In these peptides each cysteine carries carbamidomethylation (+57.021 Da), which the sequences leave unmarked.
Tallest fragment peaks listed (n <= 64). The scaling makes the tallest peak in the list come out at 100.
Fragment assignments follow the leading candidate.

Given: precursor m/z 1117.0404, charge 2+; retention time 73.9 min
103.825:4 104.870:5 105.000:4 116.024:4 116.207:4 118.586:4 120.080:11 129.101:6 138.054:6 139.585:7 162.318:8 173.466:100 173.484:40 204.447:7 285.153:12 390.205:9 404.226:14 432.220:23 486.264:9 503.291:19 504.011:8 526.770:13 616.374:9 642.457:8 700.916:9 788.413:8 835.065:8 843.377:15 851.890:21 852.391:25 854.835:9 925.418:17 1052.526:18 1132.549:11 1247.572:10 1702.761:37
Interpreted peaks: 390.205: y3 | 503.291: y4 | 616.374: y5 | 788.413: y7 | 1132.549: y10 | 1247.572: y11 | 1702.761: y15 | 851.890: y15++ | 925.418: y16++ | 486.264: y4-NH3 | 843.377: y15-NH3++ | 129.101: a2 | 285.153: int(GVGA) | 120.080: F immonium | 852.391: y15++ isotope
Best match: VGVGAFPTEQDNETGDLLQSR
Estimated confidence: fairly high
Modifications: none
Monoisotopic mass: 2232.0659 Da
Explained intensity: 42%
Bond coverage: 8 of 20
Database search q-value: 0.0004
Neutral mass: 2232.066 Da

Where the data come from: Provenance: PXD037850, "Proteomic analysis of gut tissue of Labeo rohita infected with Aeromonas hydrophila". The sample derives from Labeo rohita. Experimental condition: material: intestine tissue; treatment: vehicle (PBS injection); time: 48 hours post infection. Digest: trypsin. Fragmentation by HCD; spectra measured on Orbitrap Fusion.